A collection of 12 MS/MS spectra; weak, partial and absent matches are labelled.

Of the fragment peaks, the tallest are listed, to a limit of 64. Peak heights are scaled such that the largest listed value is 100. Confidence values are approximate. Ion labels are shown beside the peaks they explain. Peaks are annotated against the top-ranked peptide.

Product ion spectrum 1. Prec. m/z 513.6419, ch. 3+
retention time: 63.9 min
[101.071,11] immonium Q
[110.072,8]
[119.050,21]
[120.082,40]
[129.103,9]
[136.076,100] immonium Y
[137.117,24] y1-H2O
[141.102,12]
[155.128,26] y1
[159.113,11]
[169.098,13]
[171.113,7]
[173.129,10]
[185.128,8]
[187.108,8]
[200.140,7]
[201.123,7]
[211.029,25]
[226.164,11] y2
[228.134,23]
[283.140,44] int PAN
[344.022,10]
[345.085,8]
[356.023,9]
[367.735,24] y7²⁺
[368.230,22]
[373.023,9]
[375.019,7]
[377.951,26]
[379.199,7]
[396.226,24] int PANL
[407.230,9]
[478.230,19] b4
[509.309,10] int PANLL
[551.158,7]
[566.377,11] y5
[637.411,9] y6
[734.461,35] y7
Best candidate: YSVQLLTPANLLAK[Label:13C(6)15N(2)] (confidence 90%)
Mass error: +5.2 ppm
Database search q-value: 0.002
Order taken from the database: Y1-Q4, L5-T7, N10-L12

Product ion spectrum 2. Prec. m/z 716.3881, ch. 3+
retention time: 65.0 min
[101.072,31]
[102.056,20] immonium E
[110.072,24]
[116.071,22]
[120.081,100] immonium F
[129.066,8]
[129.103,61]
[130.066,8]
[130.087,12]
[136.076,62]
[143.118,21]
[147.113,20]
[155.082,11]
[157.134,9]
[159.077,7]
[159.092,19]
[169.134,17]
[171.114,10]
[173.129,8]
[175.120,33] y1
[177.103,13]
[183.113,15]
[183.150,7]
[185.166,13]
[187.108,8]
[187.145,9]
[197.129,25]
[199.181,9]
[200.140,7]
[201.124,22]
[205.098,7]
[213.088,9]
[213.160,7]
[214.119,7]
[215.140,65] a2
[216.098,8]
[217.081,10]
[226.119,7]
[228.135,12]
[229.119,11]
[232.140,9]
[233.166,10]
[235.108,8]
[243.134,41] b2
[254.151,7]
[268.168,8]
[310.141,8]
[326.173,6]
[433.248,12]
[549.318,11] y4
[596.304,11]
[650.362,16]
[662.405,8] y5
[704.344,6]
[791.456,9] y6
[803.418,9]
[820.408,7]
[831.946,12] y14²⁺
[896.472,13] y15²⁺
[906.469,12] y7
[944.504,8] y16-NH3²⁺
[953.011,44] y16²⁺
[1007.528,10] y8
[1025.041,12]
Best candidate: VE[Methyl]LESRLEGLTDEINFLR (confidence 90%)
Mass error: +7.2 ppm
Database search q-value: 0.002
Order taken from the database: V1-E2, S5-L10, N15-L17

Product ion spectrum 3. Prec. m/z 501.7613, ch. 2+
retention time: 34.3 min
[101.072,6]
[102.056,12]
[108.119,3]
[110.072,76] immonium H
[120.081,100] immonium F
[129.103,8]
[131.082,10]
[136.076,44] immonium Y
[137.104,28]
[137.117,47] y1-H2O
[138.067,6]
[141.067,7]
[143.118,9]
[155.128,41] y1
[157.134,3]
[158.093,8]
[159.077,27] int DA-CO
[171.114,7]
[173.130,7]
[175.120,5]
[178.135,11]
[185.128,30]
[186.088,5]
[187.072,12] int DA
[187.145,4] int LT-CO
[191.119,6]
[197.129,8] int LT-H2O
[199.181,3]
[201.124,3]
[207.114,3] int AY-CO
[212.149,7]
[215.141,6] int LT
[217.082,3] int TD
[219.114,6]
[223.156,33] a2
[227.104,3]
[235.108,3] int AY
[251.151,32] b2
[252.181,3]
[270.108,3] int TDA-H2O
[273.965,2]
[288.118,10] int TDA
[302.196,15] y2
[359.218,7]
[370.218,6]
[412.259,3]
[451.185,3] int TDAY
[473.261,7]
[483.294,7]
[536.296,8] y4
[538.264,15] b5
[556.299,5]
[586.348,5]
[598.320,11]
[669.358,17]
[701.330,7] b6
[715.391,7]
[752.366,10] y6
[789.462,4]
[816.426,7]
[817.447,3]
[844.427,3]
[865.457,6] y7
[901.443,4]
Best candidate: HLTDAYFK[Label:13C(6)15N(2)] (confidence 99%)
Mass error: +1.9 ppm
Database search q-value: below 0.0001
Order taken from the database: T3-D4

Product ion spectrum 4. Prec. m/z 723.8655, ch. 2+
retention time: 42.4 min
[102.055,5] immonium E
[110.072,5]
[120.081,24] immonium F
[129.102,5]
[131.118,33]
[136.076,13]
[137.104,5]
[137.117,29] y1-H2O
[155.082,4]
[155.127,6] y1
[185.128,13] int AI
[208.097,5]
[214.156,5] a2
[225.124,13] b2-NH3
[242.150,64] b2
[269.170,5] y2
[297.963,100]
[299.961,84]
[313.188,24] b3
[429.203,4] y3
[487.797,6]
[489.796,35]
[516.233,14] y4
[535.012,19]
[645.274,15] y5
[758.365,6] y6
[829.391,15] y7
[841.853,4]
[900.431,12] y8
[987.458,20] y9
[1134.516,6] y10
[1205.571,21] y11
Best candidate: LQAFSAAIESC[Carbamidomethyl]NK[Label:13C(6)15N(2)] (confidence 99%)
Mass error: +6.9 ppm
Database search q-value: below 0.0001
Order taken from the database: L1-Q2

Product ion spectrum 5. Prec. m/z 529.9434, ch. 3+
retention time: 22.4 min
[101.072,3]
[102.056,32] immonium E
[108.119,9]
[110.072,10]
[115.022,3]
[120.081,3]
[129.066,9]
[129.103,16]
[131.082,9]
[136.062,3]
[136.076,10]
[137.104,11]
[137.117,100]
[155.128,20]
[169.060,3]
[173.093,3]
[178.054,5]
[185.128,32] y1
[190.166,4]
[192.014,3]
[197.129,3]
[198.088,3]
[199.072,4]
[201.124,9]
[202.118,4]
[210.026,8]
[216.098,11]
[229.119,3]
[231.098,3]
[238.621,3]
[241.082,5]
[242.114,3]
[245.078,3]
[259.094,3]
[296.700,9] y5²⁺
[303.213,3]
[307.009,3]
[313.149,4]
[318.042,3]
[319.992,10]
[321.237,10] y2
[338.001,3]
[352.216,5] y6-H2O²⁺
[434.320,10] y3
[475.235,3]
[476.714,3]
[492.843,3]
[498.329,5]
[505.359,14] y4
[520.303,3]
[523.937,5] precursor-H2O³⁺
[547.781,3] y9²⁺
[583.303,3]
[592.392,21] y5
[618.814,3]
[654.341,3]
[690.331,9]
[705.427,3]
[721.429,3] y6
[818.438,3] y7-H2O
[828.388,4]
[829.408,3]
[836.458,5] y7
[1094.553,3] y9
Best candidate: K[Label:13C(6)15N(2)]VEEEEDESALK[Label:13C(6)15N(2)]R[Label:13C(6)15N(4)] (confidence 99%)
Mass error: +5.4 ppm
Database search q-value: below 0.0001
Order taken from the database: K1-E4

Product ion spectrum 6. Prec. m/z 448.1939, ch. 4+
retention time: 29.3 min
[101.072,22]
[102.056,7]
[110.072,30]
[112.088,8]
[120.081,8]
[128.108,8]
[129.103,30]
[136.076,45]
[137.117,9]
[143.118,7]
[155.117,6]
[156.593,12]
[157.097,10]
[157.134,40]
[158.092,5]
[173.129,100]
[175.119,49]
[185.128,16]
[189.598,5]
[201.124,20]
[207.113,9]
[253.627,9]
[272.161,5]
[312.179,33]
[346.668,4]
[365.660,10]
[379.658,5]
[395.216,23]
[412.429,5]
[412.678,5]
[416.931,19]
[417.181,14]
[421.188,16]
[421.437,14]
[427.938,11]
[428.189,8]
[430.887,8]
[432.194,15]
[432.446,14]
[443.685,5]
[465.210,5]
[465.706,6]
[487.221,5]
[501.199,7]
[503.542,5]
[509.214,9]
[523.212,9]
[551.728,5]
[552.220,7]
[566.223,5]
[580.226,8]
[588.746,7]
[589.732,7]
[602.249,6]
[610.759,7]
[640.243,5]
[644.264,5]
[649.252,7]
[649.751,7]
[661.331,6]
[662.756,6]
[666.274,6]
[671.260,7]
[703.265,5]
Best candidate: not identified

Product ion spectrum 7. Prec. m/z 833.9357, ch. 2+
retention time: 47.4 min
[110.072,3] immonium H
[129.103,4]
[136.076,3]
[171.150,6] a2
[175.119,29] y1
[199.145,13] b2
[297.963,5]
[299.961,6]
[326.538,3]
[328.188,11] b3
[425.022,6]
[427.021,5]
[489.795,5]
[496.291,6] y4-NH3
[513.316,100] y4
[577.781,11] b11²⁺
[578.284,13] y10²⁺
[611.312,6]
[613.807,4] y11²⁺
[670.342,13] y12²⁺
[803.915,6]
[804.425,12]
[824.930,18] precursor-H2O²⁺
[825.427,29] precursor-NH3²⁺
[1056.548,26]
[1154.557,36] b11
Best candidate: VVEIAPAAHLDPQLR + a calcium ion in place of two protons (+37.947 Da) (site open) (confidence 40%); else something else (confidence 60%)

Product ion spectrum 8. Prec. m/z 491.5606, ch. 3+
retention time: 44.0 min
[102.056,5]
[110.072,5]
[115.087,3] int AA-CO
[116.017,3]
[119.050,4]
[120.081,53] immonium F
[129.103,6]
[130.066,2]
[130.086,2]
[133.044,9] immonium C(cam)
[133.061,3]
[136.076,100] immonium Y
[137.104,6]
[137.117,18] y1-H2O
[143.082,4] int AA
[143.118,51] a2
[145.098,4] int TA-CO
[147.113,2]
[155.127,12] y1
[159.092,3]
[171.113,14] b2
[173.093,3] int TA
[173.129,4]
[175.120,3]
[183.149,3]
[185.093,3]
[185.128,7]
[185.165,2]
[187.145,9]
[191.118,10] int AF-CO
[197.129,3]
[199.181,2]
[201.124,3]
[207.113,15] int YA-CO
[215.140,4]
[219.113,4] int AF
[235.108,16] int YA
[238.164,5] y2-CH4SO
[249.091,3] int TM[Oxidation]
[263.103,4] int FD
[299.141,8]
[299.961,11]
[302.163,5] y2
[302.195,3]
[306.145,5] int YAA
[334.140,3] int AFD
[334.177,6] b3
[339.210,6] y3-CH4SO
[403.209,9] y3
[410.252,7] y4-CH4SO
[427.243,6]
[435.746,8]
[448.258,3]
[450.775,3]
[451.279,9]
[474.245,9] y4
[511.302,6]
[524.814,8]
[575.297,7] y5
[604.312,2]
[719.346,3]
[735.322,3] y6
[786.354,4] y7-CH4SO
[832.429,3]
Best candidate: GLYAAFDC[Carbamidomethyl]TATM[Oxidation]K[Label:13C(6)15N(2)] (confidence 90%)
Mass error: +2.2 ppm
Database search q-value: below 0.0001
Order taken from the database: G1-L2, A4-D7

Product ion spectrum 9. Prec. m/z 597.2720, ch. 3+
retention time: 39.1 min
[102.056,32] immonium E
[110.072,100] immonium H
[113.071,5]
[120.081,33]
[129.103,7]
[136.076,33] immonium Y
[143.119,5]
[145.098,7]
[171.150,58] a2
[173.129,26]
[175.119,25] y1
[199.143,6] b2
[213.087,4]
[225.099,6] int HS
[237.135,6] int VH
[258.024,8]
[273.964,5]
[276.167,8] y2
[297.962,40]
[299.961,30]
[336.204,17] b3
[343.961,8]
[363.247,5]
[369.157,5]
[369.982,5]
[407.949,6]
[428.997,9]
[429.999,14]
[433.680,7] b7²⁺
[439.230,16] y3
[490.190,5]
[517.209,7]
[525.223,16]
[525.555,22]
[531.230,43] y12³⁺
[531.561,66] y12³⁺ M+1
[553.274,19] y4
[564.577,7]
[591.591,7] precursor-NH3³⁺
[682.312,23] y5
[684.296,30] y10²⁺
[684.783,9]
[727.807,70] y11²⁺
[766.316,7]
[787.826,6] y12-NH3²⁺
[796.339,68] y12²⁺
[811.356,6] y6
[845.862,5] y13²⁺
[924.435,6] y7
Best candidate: VVHSYEELEENYTR, carrying a sodium ion in place of a proton (+21.982 Da) at an undetermined site (confidence 90%)

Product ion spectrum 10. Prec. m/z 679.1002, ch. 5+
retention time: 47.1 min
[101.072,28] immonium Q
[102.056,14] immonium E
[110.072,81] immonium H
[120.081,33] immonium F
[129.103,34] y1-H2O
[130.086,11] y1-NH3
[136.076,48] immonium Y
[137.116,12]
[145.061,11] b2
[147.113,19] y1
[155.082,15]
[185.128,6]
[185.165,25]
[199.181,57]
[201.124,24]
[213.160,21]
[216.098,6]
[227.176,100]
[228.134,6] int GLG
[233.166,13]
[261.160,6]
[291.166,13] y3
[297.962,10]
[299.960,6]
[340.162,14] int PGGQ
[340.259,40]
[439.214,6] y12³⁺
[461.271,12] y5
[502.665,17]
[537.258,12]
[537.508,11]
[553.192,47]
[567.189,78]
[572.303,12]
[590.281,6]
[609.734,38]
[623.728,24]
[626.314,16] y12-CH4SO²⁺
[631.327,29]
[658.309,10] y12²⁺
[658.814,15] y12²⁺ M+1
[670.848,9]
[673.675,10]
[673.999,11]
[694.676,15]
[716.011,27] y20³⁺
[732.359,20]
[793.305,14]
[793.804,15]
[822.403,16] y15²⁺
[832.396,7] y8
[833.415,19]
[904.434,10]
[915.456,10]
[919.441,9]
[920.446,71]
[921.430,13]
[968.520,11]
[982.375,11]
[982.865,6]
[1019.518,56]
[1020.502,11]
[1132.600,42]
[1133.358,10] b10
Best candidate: SGNSDVYENEIPGGQYTNLHFQAHSM[Oxidation]GLGSK with a calcium ion in place of two protons (+37.947 Da) (unlocalised) (confidence 40%); else something else (confidence 60%)

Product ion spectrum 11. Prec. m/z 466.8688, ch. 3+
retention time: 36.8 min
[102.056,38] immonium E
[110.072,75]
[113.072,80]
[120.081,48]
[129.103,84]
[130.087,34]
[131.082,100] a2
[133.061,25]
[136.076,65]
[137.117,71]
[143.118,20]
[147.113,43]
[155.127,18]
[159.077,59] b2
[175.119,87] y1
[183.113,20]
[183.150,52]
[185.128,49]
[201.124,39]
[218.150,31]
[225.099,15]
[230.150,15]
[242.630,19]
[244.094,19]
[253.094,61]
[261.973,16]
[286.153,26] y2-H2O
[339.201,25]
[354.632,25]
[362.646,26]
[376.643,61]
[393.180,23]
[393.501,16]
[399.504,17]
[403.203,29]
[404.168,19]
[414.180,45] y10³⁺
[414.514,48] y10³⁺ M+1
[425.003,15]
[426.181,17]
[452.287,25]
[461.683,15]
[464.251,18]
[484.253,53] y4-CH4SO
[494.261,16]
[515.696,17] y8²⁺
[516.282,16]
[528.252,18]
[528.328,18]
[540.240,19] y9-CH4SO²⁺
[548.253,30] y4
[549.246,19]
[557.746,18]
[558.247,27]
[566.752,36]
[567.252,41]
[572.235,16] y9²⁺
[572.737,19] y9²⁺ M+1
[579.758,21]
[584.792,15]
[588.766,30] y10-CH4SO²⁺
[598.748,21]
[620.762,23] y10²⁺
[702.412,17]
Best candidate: GTPLDTEVPM[Oxidation]ER plus a calcium ion in place of two protons (+37.947 Da), site not determined (confidence 40%); else something else (confidence 60%)

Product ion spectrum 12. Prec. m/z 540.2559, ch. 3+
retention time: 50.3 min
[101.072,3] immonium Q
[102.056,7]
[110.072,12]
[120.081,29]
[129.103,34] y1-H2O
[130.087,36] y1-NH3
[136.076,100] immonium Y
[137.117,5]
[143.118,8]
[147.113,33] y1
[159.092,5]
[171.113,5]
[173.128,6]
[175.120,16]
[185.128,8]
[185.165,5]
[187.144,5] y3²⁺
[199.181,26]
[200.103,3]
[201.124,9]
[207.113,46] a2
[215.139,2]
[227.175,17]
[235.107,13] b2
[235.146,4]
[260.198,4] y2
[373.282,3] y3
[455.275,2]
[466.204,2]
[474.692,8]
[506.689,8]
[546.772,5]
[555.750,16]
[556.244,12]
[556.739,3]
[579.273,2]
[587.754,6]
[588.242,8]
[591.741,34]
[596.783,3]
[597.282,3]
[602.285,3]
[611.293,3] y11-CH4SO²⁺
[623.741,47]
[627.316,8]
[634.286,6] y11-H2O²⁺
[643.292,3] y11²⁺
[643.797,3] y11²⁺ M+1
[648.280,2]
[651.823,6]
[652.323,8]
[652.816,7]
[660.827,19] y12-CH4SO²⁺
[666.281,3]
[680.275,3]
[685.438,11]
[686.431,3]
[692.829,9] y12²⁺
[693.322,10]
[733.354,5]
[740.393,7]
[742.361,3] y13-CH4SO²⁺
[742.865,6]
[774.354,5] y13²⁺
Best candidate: AYVEANQM[Oxidation]LGDLIK + a calcium ion in place of two protons (+37.947 Da) (site open) (confidence 30%); else something else (confidence 70%)

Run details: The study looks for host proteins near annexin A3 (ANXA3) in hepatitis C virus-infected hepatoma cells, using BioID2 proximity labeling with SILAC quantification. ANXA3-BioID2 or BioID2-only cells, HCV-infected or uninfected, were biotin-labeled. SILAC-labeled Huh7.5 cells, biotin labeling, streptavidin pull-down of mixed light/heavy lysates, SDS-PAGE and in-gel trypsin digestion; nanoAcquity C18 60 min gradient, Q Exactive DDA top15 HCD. Conditions of this sample: organism: Homo sapiens; hepatitis C virus; strain: Huh7.5; material: cell lysate streptavidin pull-down; extract: biotinylated proteins, streptavidin enrichment, in-gel trypsin digest. Protein digestion was performed with trypsin. Fragmentation by HCD; spectra measured on Q Exactive.